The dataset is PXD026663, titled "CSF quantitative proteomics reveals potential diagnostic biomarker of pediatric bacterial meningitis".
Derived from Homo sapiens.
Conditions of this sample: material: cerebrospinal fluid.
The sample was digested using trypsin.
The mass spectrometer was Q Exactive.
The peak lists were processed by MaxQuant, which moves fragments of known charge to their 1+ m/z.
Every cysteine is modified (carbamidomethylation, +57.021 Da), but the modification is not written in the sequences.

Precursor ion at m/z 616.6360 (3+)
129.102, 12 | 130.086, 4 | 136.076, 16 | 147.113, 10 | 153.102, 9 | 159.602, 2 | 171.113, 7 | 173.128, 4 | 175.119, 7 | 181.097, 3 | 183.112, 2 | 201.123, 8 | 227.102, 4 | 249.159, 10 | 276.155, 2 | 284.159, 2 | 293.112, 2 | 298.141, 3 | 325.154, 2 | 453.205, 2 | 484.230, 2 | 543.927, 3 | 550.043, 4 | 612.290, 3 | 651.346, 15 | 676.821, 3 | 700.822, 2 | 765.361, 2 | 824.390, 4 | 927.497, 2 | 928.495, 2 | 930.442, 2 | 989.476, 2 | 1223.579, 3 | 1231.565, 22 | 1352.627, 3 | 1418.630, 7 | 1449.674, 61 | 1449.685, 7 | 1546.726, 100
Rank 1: ISTPPEAYWNREQEK
Chance of being right: 99%
Modifications: none; Monoisotopic mass: 1846.8850 Da; Intensity explained: 68%; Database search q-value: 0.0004; Taxon: Homo sapiens; Observed mass: 1846.886 Da; Residues the ladder does not order: I1-S2, A7-Y8, W9-Q13
Fragment matches: y1-H2O at 129.102, y1-NH3 at 130.086, imm. Y at 136.076, y1 at 147.113, a2 at 173.128, b2-H2O at 183.112, b2 at 201.123, internal PE at 227.102, y2 at 276.155, b3-H2O at 284.159, internal PEA at 298.141, y9^2 at 612.290, y12-NH3^2 at 765.361, y13^2 at 824.390, y7 at 989.476, y9 at 1223.579, y10 at 1352.627, y11 at 1449.674, y12 at 1546.726